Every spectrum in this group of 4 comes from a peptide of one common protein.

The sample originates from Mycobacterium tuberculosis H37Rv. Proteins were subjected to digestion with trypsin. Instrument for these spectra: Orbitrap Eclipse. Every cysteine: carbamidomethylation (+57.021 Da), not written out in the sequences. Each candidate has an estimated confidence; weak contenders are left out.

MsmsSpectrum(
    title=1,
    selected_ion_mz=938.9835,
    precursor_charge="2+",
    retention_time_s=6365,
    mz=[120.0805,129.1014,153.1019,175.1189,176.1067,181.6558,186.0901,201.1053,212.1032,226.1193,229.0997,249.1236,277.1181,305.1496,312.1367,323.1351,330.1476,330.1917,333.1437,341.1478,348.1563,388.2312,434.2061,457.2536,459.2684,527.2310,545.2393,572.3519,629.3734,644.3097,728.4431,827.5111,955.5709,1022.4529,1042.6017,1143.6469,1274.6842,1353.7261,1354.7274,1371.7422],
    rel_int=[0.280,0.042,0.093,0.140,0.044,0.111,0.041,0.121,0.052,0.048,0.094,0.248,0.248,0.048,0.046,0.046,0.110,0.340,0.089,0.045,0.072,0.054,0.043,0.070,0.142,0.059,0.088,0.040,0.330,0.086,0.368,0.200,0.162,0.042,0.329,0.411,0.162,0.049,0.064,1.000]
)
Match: FEAGTPMTSQVVGLAAAAR (very strong)
Matched peaks: 120.0805 imm(F) | 175.1189 y(1) | 201.1053 PM-CO internal | 229.0997 PM internal | 249.1236 a(2) | 277.1181 b(2) | 330.1476 b(3)-H2O | 348.1563 b(3) | 388.2312 y(4) | 459.2684 y(5) | 545.2393 PMTSQ internal | 572.3519 y(6) | 629.3734 y(7) | 644.3097 PMTSQV internal | 728.4431 y(8) | 827.5111 y(9) | 955.5709 y(10) | 1042.6017 y(11) | 1143.6469 y(12) | 1274.6842 y(13) | 1353.7261 y(14)-H2O | 1354.7274 y(14)-NH3 | 1371.7422 y(14)

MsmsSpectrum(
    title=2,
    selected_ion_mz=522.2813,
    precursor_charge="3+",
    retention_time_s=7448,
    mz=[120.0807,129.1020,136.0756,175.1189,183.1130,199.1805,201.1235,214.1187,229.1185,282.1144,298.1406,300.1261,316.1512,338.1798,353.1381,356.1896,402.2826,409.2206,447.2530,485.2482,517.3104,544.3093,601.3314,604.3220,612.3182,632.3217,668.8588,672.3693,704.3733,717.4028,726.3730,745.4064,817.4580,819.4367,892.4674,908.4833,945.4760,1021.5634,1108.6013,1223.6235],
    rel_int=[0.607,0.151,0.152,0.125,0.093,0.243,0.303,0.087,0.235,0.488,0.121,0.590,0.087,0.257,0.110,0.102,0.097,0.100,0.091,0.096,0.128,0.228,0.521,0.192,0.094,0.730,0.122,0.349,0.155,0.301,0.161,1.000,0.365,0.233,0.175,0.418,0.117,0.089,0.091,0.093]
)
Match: IDLDSLYLDDRVK (very strong)
Matched peaks: 129.1020 y(1)-H2O | 136.0756 imm(Y) | 201.1235 a(2) | 229.1185 b(2) | 298.1406 LDS-H2O internal | 316.1512 LDS internal | 402.2826 y(3) | 517.3104 y(4) | 612.3182 y(10) 2+ | 668.8588 y(11) 2+ | 726.3730 y(12) 2+ | 908.4833 y(7) | 1021.5634 y(8) | 1108.6013 y(9) | 1223.6235 y(10)
Probable co-eluting peptide: RPSGSFIFAGPSGVGK [z=3] - 447.2530 y(5) | 485.2482 b(5) | 544.3093 y(6) | 601.3314 y(7) | 672.3693 y(8) | 819.4367 y(9) | 892.4674 b(8)

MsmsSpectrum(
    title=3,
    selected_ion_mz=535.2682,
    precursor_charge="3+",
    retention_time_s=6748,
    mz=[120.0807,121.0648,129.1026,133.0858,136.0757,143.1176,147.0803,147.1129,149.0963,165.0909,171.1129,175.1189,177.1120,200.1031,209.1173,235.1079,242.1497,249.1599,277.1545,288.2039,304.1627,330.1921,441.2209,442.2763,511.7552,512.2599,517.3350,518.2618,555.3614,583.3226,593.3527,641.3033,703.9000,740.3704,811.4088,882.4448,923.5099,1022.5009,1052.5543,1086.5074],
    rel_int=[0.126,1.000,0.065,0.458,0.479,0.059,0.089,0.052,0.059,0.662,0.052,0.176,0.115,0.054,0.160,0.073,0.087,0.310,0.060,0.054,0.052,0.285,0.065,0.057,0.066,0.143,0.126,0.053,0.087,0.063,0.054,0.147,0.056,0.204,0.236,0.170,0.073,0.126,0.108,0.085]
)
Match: YLGAIGM(ox)AAVEAHER (very strong)
Matched peaks: 136.0757 imm(Y) | 175.1189 y(1) | 242.1497 LGA internal | 249.1599 a(2) | 277.1545 b(2) | 304.1627 y(2) | 441.2209 y(3) | 512.2599 y(4) | 641.3033 y(5) | 740.3704 y(6) | 811.4088 y(7) | 882.4448 y(8) | 1022.5009 y(10)-CH4SO | 1086.5074 y(10)

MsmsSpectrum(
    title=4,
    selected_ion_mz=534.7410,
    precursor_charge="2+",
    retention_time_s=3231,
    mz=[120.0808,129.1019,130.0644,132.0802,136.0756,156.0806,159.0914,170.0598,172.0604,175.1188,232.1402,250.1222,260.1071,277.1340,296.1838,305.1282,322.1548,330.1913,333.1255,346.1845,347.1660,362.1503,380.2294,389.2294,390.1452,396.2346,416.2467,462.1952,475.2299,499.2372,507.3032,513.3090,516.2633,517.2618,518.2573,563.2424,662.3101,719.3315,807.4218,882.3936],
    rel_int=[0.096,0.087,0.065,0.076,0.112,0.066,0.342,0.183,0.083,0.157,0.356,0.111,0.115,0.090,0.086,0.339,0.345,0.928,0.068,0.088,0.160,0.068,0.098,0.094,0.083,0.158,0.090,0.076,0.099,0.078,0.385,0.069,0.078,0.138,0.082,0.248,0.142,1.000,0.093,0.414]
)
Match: WYGVTDDGR (very strong)
Matched peaks: 136.0756 imm(Y) | 159.0914 imm(W) | 175.1188 y(1) | 232.1402 y(2) | 322.1548 a(2) | 347.1660 y(3) | 462.1952 y(4) | 563.2424 y(5) | 662.3101 y(6) | 719.3315 y(7) | 882.3936 y(8)

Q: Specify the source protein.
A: Probable cysteine desulfurase (csd, P9WQ69).

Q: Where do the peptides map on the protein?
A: WYGVTDDGR (152-160), IDLDSLYLDDRVK (161-173), FEAGTPMTSQVVGLAAAAR (280-298), YLGAIGMAAVEAHER (299-313).

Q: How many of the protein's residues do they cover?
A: Together they cover 56 out of 417 residues (13%).